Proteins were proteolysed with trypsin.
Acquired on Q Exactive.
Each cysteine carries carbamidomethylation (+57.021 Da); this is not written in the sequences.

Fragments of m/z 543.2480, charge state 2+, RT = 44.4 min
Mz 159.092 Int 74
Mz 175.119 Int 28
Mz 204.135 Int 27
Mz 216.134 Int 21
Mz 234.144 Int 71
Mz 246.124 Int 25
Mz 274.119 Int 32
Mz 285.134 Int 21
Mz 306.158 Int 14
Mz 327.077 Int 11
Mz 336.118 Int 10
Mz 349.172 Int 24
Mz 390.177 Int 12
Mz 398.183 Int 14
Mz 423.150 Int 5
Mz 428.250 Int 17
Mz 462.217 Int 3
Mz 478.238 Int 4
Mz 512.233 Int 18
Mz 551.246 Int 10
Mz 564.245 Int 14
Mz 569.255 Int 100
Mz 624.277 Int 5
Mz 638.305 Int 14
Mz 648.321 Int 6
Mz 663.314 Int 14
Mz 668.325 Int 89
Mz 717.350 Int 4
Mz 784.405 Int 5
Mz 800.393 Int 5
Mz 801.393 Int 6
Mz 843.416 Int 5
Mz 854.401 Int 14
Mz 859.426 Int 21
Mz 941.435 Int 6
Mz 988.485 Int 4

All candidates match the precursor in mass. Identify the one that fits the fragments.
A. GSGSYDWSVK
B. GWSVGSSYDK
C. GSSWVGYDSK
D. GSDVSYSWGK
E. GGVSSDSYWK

The answer is C, GSSWVGYDSK.

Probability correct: 99%
Peak annotations: 159.092 (W immonium), 216.134 (y2-H2O), 234.144 (y2), 246.124 (internal SW-CO), 274.119 (internal SW), 285.134 (y5++), 336.118 (internal GYD), 349.172 (y3), 423.150 (internal GYDS), 462.217 (y8-H2O++), 512.233 (y4), 551.246 (y5-H2O), 569.255 (y5), 668.325 (y6), 854.401 (y7), 941.435 (y8)